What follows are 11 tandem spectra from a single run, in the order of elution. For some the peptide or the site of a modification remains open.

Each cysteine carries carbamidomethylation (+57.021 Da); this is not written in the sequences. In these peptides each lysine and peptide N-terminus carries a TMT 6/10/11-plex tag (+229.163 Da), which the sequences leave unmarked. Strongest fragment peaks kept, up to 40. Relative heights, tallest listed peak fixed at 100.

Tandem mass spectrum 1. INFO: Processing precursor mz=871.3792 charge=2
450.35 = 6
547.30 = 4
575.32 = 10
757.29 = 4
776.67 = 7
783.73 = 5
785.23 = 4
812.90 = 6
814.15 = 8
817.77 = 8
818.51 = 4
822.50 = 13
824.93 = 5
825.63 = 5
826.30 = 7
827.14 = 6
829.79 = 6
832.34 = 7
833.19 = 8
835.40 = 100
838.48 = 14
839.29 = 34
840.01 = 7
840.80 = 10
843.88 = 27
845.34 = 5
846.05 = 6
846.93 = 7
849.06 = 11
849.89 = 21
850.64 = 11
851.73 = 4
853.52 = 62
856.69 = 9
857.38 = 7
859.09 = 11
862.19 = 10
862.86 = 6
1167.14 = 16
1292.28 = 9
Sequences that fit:
1. SEEPNCACDQFR [0.60]
2. something else [0.40]
Peak labels:
450.35 = 6 "unknown"
547.30 = 4 "unknown"
575.32 = 10 "b3 or y9-18^2"
757.29 = 4 "unknown"
776.67 = 7 "unknown"
783.73 = 5 "unknown"
785.23 = 4 "unknown"
812.90 = 6 "unknown"
814.15 = 8 "unknown"
817.77 = 8 "unknown"
818.51 = 4 "unknown"
822.50 = 13 "unknown"
824.93 = 5 "unknown"
825.63 = 5 "unknown"
826.30 = 7 "unknown"
827.14 = 6 "unknown"
829.79 = 6 "unknown"
832.34 = 7 "unknown"
833.19 = 8 "unknown"
835.40 = 100 "unknown"
838.48 = 14 "unknown"
839.29 = 34 "unknown"
840.01 = 7 "unknown"
840.80 = 10 "unknown"
843.88 = 27 "unknown"
845.34 = 5 "unknown"
846.05 = 6 "unknown"
846.93 = 7 "unknown"
849.06 = 11 "unknown"
849.89 = 21 "unknown"
850.64 = 11 "unknown"
851.73 = 4 "unknown"
853.52 = 62 "unknown"
856.69 = 9 "unknown"
857.38 = 7 "unknown"
859.09 = 11 "unknown"
862.19 = 10 "precursor-18^2"
862.86 = 6 "unknown"
1167.14 = 16 "y9"
1292.28 = 9 "b9"

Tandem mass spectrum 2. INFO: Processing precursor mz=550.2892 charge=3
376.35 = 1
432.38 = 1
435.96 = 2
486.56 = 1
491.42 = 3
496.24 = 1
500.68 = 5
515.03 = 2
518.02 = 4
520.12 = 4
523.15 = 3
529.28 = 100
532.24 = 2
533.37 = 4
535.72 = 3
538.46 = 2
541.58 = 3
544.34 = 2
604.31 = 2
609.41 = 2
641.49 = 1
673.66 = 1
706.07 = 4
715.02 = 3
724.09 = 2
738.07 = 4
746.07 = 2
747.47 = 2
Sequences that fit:
1. IRELEEAM[+15.9949]AGER [0.90]
Peak labels:
376.35 = 1 "unknown"
432.38 = 1 "unknown"
435.96 = 2 "unknown"
486.56 = 1 "unknown"
491.42 = 3 "unknown"
496.24 = 1 "unknown"
500.68 = 5 "unknown"
515.03 = 2 "unknown"
518.02 = 4 "unknown"
520.12 = 4 "unknown"
523.15 = 3 "unknown"
529.28 = 100 "unknown"
532.24 = 2 "unknown"
533.37 = 4 "unknown"
535.72 = 3 "b7^2"
538.46 = 2 "unknown"
541.58 = 3 "unknown"
544.34 = 2 "unknown"
604.31 = 2 "unknown"
609.41 = 2 "b8^2"
641.49 = 1 "unknown"
673.66 = 1 "unknown"
706.07 = 4 "unknown"
715.02 = 3 "unknown"
724.09 = 2 "unknown"
738.07 = 4 "b11^2"
746.07 = 2 "unknown"
747.47 = 2 "unknown"

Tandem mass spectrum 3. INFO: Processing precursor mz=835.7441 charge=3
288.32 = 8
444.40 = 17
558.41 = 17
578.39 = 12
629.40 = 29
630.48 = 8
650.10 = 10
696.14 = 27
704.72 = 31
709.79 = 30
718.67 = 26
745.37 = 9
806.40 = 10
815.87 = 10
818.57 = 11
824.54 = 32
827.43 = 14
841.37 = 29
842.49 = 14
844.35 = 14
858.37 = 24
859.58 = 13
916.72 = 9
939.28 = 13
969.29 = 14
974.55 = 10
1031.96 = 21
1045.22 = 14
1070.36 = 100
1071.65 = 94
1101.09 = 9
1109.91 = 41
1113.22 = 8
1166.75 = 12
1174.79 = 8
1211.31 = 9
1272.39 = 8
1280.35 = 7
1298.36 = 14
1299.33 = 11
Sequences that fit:
1. VDNAPDQQNSHPDLAQEEIR [0.99]
Peak labels:
288.32 = 8 "y2"
444.40 = 17 "b2"
558.41 = 17 "b3"
578.39 = 12 "unknown"
629.40 = 29 "b4"
630.48 = 8 "b4 iso1"
650.10 = 10 "b10^2 or y17^3"
696.14 = 27 "unknown"
704.72 = 31 "y12^2"
709.79 = 30 "b11-18^2 or b11-17^2"
718.67 = 26 "b11^2"
745.37 = 9 "y6"
806.40 = 10 "unknown"
815.87 = 10 "b13-17^2 or b13-18^2"
818.57 = 11 "unknown"
824.54 = 32 "b13^2"
827.43 = 14 "unknown"
841.37 = 29 "b6"
842.49 = 14 "b6 iso1"
844.35 = 14 "unknown"
858.37 = 24 "y7"
859.58 = 13 "unknown"
916.72 = 9 "b15^2"
939.28 = 13 "y16^2"
969.29 = 14 "b7"
974.55 = 10 "y17^2"
1031.96 = 21 "y18^2"
1045.22 = 14 "b17^2"
1070.36 = 100 "y9"
1071.65 = 94 "unknown"
1101.09 = 9 "unknown"
1109.91 = 41 "b18^2"
1113.22 = 8 "unknown"
1166.75 = 12 "unknown"
1174.79 = 8 "unknown"
1211.31 = 9 "b9"
1272.39 = 8 "unknown"
1280.35 = 7 "b10-18"
1298.36 = 14 "b10"
1299.33 = 11 "b10 iso1"

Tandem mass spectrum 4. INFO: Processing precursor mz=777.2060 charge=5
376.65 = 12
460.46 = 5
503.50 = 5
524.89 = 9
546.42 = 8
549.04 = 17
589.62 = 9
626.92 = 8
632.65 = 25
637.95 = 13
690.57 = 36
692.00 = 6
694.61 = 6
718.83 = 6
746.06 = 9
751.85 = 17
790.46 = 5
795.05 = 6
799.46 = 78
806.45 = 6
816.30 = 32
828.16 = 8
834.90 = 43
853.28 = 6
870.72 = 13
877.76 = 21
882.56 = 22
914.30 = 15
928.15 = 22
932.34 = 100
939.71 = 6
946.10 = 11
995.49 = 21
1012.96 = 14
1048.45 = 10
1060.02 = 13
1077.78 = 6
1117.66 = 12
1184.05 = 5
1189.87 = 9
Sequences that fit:
1. ESEDKPEIEDVGSDEEEEKKDGDK [0.99]
Peak labels:
376.65 = 12 "unknown"
460.46 = 5 "unknown"
503.50 = 5 "unknown"
524.89 = 9 "unknown"
546.42 = 8 "unknown"
549.04 = 17 "unknown"
589.62 = 9 "unknown"
626.92 = 8 "unknown"
632.65 = 25 "unknown"
637.95 = 13 "unknown"
690.57 = 36 "b4"
692.00 = 6 "unknown"
694.61 = 6 "unknown"
718.83 = 6 "unknown"
746.06 = 9 "unknown"
751.85 = 17 "unknown"
790.46 = 5 "unknown"
795.05 = 6 "unknown"
799.46 = 78 "unknown"
806.45 = 6 "unknown"
816.30 = 32 "b10^2"
828.16 = 8 "unknown"
834.90 = 43 "unknown"
853.28 = 6 "unknown"
870.72 = 13 "y17^3"
877.76 = 21 "unknown"
882.56 = 22 "unknown"
914.30 = 15 "unknown"
928.15 = 22 "unknown"
932.34 = 100 "unknown"
939.71 = 6 "unknown"
946.10 = 11 "y19^3"
995.49 = 21 "b14^2"
1012.96 = 14 "unknown"
1048.45 = 10 "y12^2"
1060.02 = 13 "unknown"
1077.78 = 6 "unknown"
1117.66 = 12 "y14-18^2"
1184.05 = 5 "y15^2"
1189.87 = 9 "unknown"

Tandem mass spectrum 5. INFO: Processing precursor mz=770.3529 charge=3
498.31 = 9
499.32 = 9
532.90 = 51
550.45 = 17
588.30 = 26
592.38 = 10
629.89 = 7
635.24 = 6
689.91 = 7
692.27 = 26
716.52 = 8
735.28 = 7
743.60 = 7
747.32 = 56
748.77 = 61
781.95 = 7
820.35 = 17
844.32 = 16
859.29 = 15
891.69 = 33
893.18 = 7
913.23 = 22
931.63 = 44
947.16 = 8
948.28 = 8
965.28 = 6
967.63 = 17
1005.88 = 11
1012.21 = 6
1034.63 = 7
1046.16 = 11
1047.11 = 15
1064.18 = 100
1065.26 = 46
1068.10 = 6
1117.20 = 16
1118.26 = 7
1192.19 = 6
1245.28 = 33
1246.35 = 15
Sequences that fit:
1. VECEPSWQPFQGHCYR [0.99]
Peak labels:
498.31 = 9 "y3"
499.32 = 9 "unknown"
532.90 = 51 "y8^2"
550.45 = 17 "unknown"
588.30 = 26 "unknown"
592.38 = 10 "unknown"
629.89 = 7 "unknown"
635.24 = 6 "y4"
689.91 = 7 "y10^2"
692.27 = 26 "y5"
716.52 = 8 "unknown"
735.28 = 7 "unknown"
743.60 = 7 "unknown"
747.32 = 56 "b4"
748.77 = 61 "unknown"
781.95 = 7 "y12^2"
820.35 = 17 "y6"
844.32 = 16 "b5"
859.29 = 15 "unknown"
891.69 = 33 "unknown"
893.18 = 7 "unknown"
913.23 = 22 "unknown"
931.63 = 44 "b6"
947.16 = 8 "unknown"
948.28 = 8 "unknown"
965.28 = 6 "unknown"
967.63 = 17 "y7"
1005.88 = 11 "unknown"
1012.21 = 6 "unknown"
1034.63 = 7 "unknown"
1046.16 = 11 "unknown"
1047.11 = 15 "unknown"
1064.18 = 100 "y8"
1065.26 = 46 "y8 iso1"
1068.10 = 6 "b15^2"
1117.20 = 16 "unknown"
1118.26 = 7 "unknown"
1192.19 = 6 "unknown"
1245.28 = 33 "unknown"
1246.35 = 15 "unknown"

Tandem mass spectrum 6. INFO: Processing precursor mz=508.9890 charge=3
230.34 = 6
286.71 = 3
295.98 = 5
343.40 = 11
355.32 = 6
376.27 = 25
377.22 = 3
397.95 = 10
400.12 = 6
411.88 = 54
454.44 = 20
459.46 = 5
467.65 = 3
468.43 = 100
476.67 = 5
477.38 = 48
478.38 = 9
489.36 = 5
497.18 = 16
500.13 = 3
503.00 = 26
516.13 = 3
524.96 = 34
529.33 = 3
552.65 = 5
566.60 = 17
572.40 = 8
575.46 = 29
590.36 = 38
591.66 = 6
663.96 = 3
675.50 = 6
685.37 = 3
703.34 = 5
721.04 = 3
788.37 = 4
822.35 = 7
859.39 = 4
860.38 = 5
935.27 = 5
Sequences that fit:
1. HLDNLLLTK [0.99]
Peak labels:
230.34 = 6 "unknown"
286.71 = 3 "unknown"
295.98 = 5 "unknown"
343.40 = 11 "y4-18^2"
355.32 = 6 "b4^2"
376.27 = 25 "y1"
377.22 = 3 "y1 iso1"
397.95 = 10 "unknown"
400.12 = 6 "unknown"
411.88 = 54 "b5^2"
454.44 = 20 "unknown"
459.46 = 5 "unknown"
467.65 = 3 "unknown"
468.43 = 100 "b6^2"
476.67 = 5 "unknown"
477.38 = 48 "y2"
478.38 = 9 "y2 iso1"
489.36 = 5 "unknown"
497.18 = 16 "unknown"
500.13 = 3 "unknown"
503.00 = 26 "precursor-18^3"
516.13 = 3 "unknown"
524.96 = 34 "b7^2"
529.33 = 3 "unknown"
552.65 = 5 "unknown"
566.60 = 17 "b8-18^2"
572.40 = 8 "y3-18"
575.46 = 29 "b8^2"
590.36 = 38 "y3"
591.66 = 6 "unknown"
663.96 = 3 "unknown"
675.50 = 6 "unknown"
685.37 = 3 "unknown"
703.34 = 5 "y4"
721.04 = 3 "unknown"
788.37 = 4 "unknown"
822.35 = 7 "b5"
859.39 = 4 "unknown"
860.38 = 5 "unknown"
935.27 = 5 "unknown"

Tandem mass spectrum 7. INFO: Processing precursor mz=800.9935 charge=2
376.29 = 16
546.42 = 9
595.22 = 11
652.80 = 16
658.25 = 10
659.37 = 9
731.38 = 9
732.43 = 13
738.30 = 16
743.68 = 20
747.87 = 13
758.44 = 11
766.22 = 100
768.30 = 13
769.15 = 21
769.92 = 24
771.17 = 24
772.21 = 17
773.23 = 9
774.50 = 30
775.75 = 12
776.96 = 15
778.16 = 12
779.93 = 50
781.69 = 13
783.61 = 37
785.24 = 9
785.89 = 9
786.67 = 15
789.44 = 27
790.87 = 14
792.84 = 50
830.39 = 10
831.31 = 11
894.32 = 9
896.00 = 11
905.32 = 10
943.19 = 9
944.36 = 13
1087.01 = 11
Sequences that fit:
1. SNNLIVANLGK [0.90]
Peak labels:
376.29 = 16 "y1"
546.42 = 9 "y3"
595.22 = 11 "unknown"
652.80 = 16 "unknown"
658.25 = 10 "b4"
659.37 = 9 "unknown"
731.38 = 9 "y5"
732.43 = 13 "unknown"
738.30 = 16 "unknown"
743.68 = 20 "unknown"
747.87 = 13 "unknown"
758.44 = 11 "unknown"
766.22 = 100 "unknown"
768.30 = 13 "unknown"
769.15 = 21 "unknown"
769.92 = 24 "unknown"
771.17 = 24 "unknown"
772.21 = 17 "unknown"
773.23 = 9 "unknown"
774.50 = 30 "unknown"
775.75 = 12 "unknown"
776.96 = 15 "unknown"
778.16 = 12 "unknown"
779.93 = 50 "unknown"
781.69 = 13 "unknown"
783.61 = 37 "unknown"
785.24 = 9 "unknown"
785.89 = 9 "unknown"
786.67 = 15 "unknown"
789.44 = 27 "unknown"
790.87 = 14 "unknown"
792.84 = 50 "precursor-17^2"
830.39 = 10 "y6"
831.31 = 11 "unknown"
894.32 = 9 "unknown"
896.00 = 11 "unknown"
905.32 = 10 "unknown"
943.19 = 9 "unknown"
944.36 = 13 "unknown"
1087.01 = 11 "unknown"

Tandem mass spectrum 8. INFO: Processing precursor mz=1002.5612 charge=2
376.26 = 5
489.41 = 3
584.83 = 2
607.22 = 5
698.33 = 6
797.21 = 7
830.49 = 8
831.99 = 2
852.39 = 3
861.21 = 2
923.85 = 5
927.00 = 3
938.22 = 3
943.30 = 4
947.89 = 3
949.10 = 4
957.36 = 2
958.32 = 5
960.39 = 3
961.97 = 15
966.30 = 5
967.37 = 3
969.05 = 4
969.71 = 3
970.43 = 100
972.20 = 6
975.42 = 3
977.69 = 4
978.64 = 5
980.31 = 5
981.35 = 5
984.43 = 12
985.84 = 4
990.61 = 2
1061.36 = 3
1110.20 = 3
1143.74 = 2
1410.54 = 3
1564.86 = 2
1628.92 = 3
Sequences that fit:
1. QIM[+15.9949]ENAEINNIIK [0.90]
Peak labels:
376.26 = 5 "y1"
489.41 = 3 "y2"
584.83 = 2 "unknown"
607.22 = 5 "unknown"
698.33 = 6 "y4-18"
797.21 = 7 "unknown"
830.49 = 8 "y5"
831.99 = 2 "unknown"
852.39 = 3 "unknown"
861.21 = 2 "b5"
923.85 = 5 "unknown"
927.00 = 3 "unknown"
938.22 = 3 "unknown"
943.30 = 4 "unknown"
947.89 = 3 "unknown"
949.10 = 4 "unknown"
957.36 = 2 "unknown"
958.32 = 5 "unknown"
960.39 = 3 "unknown"
961.97 = 15 "unknown"
966.30 = 5 "unknown"
967.37 = 3 "unknown"
969.05 = 4 "unknown"
969.71 = 3 "unknown"
970.43 = 100 "unknown"
972.20 = 6 "unknown"
975.42 = 3 "unknown"
977.69 = 4 "unknown"
978.64 = 5 "unknown"
980.31 = 5 "unknown"
981.35 = 5 "unknown"
984.43 = 12 "unknown"
985.84 = 4 "unknown"
990.61 = 2 "unknown"
1061.36 = 3 "b7"
1110.20 = 3 "unknown"
1143.74 = 2 "y8"
1410.54 = 3 "unknown"
1564.86 = 2 "unknown"
1628.92 = 3 "unknown"

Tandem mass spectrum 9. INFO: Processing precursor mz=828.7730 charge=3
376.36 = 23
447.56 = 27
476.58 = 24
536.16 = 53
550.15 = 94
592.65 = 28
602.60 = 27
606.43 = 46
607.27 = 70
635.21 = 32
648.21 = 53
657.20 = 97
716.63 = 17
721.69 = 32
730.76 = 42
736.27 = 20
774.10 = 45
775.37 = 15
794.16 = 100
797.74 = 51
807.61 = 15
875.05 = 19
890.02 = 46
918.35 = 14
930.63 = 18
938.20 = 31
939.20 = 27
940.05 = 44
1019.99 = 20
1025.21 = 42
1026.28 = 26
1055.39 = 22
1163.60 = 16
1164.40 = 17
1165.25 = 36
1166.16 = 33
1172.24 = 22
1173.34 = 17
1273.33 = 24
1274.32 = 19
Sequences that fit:
1. SKGYGFITFSDSECAK [0.99]
Peak labels:
376.36 = 23 "unknown"
447.56 = 27 "b4^2"
476.58 = 24 "b5^2"
536.16 = 53 "unknown"
550.15 = 94 "b6^2"
592.65 = 28 "unknown"
602.60 = 27 "unknown"
606.43 = 46 "b7^2"
607.27 = 70 "y3"
635.21 = 32 "unknown"
648.21 = 53 "unknown"
657.20 = 97 "b8^2 or b2-17"
716.63 = 17 "unknown"
721.69 = 32 "unknown"
730.76 = 42 "b9^2"
736.27 = 20 "y4"
774.10 = 45 "b10^2"
775.37 = 15 "unknown"
794.16 = 100 "unknown"
797.74 = 51 "unknown"
807.61 = 15 "unknown"
875.05 = 19 "b12^2"
890.02 = 46 "unknown"
918.35 = 14 "unknown"
930.63 = 18 "b13-18^2 or b13-17^2"
938.20 = 31 "y6"
939.20 = 27 "unknown"
940.05 = 44 "unknown"
1019.99 = 20 "b14^2"
1025.21 = 42 "y7"
1026.28 = 26 "y7 iso1"
1055.39 = 22 "b15^2"
1163.60 = 16 "unknown"
1164.40 = 17 "unknown"
1165.25 = 36 "unknown"
1166.16 = 33 "unknown"
1172.24 = 22 "y8"
1173.34 = 17 "y8 iso1"
1273.33 = 24 "y9"
1274.32 = 19 "y9 iso1"

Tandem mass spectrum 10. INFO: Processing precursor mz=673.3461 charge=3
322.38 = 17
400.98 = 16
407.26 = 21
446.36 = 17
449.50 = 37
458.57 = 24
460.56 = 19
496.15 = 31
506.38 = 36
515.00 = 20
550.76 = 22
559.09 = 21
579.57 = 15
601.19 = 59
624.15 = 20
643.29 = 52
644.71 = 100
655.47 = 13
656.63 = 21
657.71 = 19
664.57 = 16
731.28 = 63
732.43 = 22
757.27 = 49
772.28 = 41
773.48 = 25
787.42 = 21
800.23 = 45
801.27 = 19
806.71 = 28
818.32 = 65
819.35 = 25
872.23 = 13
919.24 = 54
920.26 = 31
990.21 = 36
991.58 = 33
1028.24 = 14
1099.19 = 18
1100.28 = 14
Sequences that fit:
1. TDLGDSPLAFEHVMTR [0.99]
Peak labels:
322.38 = 17 "y5^2"
400.98 = 16 "y10^3"
407.26 = 21 "y3"
446.36 = 17 "b2"
449.50 = 37 "unknown"
458.57 = 24 "unknown"
460.56 = 19 "unknown"
496.15 = 31 "y8^2"
506.38 = 36 "y4"
515.00 = 20 "b8^2"
550.76 = 22 "b9^2"
559.09 = 21 "b3"
579.57 = 15 "unknown"
601.19 = 59 "y10^2"
624.15 = 20 "b10^2"
643.29 = 52 "y5"
644.71 = 100 "y11^2"
655.47 = 13 "unknown"
656.63 = 21 "unknown"
657.71 = 19 "unknown"
664.57 = 16 "unknown"
731.28 = 63 "b5"
732.43 = 22 "b5 iso1"
757.27 = 49 "b12^2"
772.28 = 41 "y6"
773.48 = 25 "unknown"
787.42 = 21 "unknown"
800.23 = 45 "b6-18"
801.27 = 19 "b6-18 iso1"
806.71 = 28 "b13^2"
818.32 = 65 "b6"
819.35 = 25 "b6 iso1"
872.23 = 13 "b14^2"
919.24 = 54 "y7"
920.26 = 31 "y7 iso1"
990.21 = 36 "y8"
991.58 = 33 "unknown"
1028.24 = 14 "unknown"
1099.19 = 18 "unknown"
1100.28 = 14 "unknown"

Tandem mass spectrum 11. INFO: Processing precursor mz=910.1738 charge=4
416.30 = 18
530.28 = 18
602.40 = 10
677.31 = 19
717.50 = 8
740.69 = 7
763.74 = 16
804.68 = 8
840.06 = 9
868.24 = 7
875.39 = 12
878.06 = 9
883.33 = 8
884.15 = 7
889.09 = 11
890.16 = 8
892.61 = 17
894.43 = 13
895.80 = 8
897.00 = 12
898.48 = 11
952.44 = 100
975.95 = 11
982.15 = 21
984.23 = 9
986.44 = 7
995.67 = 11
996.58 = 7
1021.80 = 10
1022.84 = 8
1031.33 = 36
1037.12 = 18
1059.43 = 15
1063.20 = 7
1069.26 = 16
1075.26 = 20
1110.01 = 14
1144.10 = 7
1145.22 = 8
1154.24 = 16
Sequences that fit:
1. IYVDAVINHM[+15.9949]CGNAVSAGTSSTCGSYFNPGSR [0.90]
Peak labels:
416.30 = 18 "y4"
530.28 = 18 "y5"
602.40 = 10 "unknown"
677.31 = 19 "y6"
717.50 = 8 "unknown"
740.69 = 7 "unknown"
763.74 = 16 "unknown"
804.68 = 8 "unknown"
840.06 = 9 "unknown"
868.24 = 7 "y17^2"
875.39 = 12 "unknown"
878.06 = 9 "unknown"
883.33 = 8 "unknown"
884.15 = 7 "unknown"
889.09 = 11 "unknown"
890.16 = 8 "unknown"
892.61 = 17 "unknown"
894.43 = 13 "unknown"
895.80 = 8 "unknown"
897.00 = 12 "unknown"
898.48 = 11 "unknown"
952.44 = 100 "b15^2"
975.95 = 11 "unknown"
982.15 = 21 "unknown"
984.23 = 9 "y9"
986.44 = 7 "unknown"
995.67 = 11 "b16^2"
996.58 = 7 "unknown"
1021.80 = 10 "unknown"
1022.84 = 8 "unknown"
1031.33 = 36 "b17^2"
1037.12 = 18 "unknown"
1059.43 = 15 "b18^2"
1063.20 = 7 "unknown"
1069.26 = 16 "unknown"
1075.26 = 20 "unknown"
1110.01 = 14 "b19^2 or y22-18^2"
1144.10 = 7 "unknown"
1145.22 = 8 "unknown"
1154.24 = 16 "unknown"

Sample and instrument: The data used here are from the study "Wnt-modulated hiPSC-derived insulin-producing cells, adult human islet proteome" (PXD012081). The sample was obtained from Homo sapiens. Sample conditions: run type: fraction series; material: hiPSC-derived pancreatic endocrine cells and adult pancreatic islets (mixed in TMT pool); extract: basic pH reversed-phase peptide fraction. Cleavage enzyme: trypsin. Fragmentation: CID; instrument: Orbitrap Fusion. Fragment m/z values are accurate only to about 0.5.